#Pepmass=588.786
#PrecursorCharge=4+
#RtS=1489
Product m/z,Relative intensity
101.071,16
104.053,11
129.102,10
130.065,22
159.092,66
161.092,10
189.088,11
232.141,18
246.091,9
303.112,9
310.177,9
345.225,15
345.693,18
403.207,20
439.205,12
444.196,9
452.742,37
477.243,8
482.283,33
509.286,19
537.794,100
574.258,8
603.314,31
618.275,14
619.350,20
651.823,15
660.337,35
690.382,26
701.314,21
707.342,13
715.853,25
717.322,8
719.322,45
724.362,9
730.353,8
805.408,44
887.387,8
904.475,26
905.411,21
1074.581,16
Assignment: STDKGETWQNMGLVDAHHIGR
Estimated probability: 99%
Elemental formula: C99H154N32O33S; Monoisotopic mass: 2351.1077 Da; Explained intensity: 88%; Bonds covered: 15 of 20; Organism: Cellulophaga lytica; Measured neutral mass: 2351.115 Da
Ions assigned:
| m/z | ion |
|---|---|
| 101.07 | immonium Q |
| 104.05 | immonium M |
| 159.09 | immonium W |
| 161.09 | a2 |
| 189.09 | b2 |
| 232.14 | y2 |
| 246.09 | internal-NM |
| 303.11 | internal-NMG |
| 310.18 | y5++ |
| 345.23 | y3 |
| 345.69 | y6++ |
| 403.21 | y7++ |
| 444.20 | b8-H2O++ |
| 452.74 | y8++ |
| 482.28 | y4 |
| 509.29 | y9++ |
| 537.79 | y10++ |
| 574.26 | b10++ |
| 603.31 | y11++ |
| 618.28 | b6 |
| 619.35 | y5 |
| 651.82 | y12-NH3++ |
| 660.34 | y12++ |
| 690.38 | y6 |
| 701.31 | b7-H2O |
| 715.85 | y13-NH3++ |
| 719.32 | b7 |
| 724.36 | y13++ |
| 805.41 | y7 |
| 887.39 | b8-H2O |
| 904.48 | y8 |
| 1074.58 | y10 |

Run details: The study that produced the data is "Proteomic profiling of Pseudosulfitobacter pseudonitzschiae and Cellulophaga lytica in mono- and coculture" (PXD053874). Species listed for the study: Cellulophaga lytica and Pseudosulfitobacter pseudonitzschiae. Sample details: material: cells from agar colonies; medium: RMAR agar (1.2% agar). For digestion, trypsin was used. Recorded with HCD fragmentation (instrument: Orbitrap Exploris 480).